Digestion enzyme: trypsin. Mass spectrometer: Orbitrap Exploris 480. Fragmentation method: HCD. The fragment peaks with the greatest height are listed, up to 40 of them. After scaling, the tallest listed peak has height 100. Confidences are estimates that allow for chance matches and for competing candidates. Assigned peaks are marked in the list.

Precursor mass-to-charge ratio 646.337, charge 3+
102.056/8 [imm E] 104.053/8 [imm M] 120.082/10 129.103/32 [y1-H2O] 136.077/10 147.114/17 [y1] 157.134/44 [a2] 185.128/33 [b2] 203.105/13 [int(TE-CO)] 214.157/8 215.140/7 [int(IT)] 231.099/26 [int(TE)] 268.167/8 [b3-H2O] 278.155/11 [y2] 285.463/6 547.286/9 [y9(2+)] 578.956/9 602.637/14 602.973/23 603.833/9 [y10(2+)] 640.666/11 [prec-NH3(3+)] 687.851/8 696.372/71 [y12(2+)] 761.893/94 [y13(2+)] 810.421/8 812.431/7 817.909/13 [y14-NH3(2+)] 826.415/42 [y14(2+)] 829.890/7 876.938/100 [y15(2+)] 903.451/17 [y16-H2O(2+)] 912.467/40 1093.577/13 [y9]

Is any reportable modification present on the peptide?
Negative.

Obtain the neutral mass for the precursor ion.
1935.989 Da, obtained as 3 × (m/z − 1.00728).

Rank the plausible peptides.
* LATEMGQLQERITSTMK (99%)

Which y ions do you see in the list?
y1, y2, y9, y10, y12, y13, y14 and y15.